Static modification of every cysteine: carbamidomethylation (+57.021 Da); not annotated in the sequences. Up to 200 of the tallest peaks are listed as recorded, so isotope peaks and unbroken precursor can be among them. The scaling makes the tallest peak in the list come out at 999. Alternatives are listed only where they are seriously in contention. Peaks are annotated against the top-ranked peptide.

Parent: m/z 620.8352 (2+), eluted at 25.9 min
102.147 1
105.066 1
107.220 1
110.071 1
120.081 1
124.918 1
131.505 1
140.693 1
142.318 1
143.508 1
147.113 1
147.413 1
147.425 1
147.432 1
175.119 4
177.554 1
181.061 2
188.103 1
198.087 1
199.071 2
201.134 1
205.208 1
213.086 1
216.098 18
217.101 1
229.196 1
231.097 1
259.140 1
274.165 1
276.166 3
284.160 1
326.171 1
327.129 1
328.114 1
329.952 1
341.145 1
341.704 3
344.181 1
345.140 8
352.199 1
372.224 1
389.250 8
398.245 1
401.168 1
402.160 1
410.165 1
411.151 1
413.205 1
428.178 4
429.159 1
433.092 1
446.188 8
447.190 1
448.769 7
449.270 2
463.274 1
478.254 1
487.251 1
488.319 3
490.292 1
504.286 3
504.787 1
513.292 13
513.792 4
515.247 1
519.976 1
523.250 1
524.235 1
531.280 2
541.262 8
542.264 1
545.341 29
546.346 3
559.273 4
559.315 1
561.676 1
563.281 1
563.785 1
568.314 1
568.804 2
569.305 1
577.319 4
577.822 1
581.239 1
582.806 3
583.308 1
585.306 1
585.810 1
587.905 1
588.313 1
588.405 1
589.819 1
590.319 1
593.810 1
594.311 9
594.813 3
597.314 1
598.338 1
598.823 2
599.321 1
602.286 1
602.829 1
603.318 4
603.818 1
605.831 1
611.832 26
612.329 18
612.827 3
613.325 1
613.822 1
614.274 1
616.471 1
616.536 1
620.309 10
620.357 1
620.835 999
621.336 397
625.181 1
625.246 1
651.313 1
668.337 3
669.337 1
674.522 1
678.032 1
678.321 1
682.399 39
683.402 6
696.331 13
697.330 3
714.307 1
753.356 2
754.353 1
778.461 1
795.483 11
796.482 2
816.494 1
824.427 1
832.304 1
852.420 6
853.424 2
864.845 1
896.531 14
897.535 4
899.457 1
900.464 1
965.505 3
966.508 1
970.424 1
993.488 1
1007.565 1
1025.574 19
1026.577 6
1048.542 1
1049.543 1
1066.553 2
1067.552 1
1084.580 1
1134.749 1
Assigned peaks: 175.12 (y1 +R) | 276.17 (y2 +T) | 389.25 (y3 +L) | 488.32 (y4 +V) | 545.34 (y5 +G) | 682.40 (y6 +H) | 341.70 (y6^2+) | 795.48 (y7 +L) | 398.25 (y7^2+) | 896.53 (y8 +T) | 448.77 (y8^2+) | 1025.57 (y9 +E) | 513.29 (y9^2+) | 577.32 (y10^2+ +Q) | 216.10 (b2 +SQ) | 345.14 (b3 +E) | 446.19 (b4 +T) | 559.27 (b5 +L) | 696.33 (b6 +H) | 753.36 (b7 +G) | 852.42 (b8 +V) | 965.51 (b9 +L) | 1066.55 (b10 +T) | 259.14 (y2-17) | 372.22 (y3-17) | 778.46 (y7-17) | 1007.57 (y9-18) | 504.29 (y9-18^2+) | 568.31 (y10-18^2+) | 568.80 (y10-17^2+) | 198.09 (b2-18) | 199.07 (b2-17) | 327.13 (b3-18) | 328.11 (b3-17) | 428.18 (b4-18) | 429.16 (b4-17) | 541.26 (b5-18) | 678.32 (b6-18) | 1048.54 (b10-18) | 188.10 (a2) | 531.28 (a5) | 668.34 (a6) | 824.43 (a8) | 611.83 (precursor-18^2+) | 620.84 (precursor^2+) | 213.09 (ET-18 internal) | 231.10 (ET internal) | 326.17 (ETL-18 internal) | 344.18 (ETL internal) | 352.20 (TLH internal) | 110.07 (imm. H) | 217.10 (b2 M+1) | 447.19 (b4 M+1) | 449.27 (y8^2+ M+1) | 504.79 (y9-18^2+ M+1) | 513.79 (y9^2+ M+1) | 542.26 (b5-18 M+1) | 546.35 (y5 M+1) | 569.31 (y10-17^2+ M+1) | 577.82 (y10^2+ M+1) | 612.33 (precursor-18^2+ M+1) | 612.83 (precursor-18^2+ M+2) | 613.33 (precursor-18^2+ M+3) | 621.34 (precursor^2+ M+1) | 669.34 (a6 M+1) | 683.40 (y6 M+1) | 697.33 (b6 M+1) | 754.35 (b7 M+1) | 796.48 (y7 M+1) | 853.42 (b8 M+1) | 897.54 (y8 M+1) | 966.51 (b9 M+1) | 1026.58 (y9 M+1) | 1049.54 (b10-18 M+1) | 1067.55 (b10 M+1)
Suggested sequence: SQETLHGVLTR - very high, 99%
PTMs: none; Molecular formula: C52H89N17O18; Theoretical neutral mass: 1239.6571 Da; Mass error: -1.0 ppm; Intensity explained: 96%; Backbone bonds with an ion: 10 of 10; Neutral mass: 1239.656 Da

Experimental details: Experimental condition: run type: standard. The technique used to fragment the peptides was HCD. Material: synthetic peptides.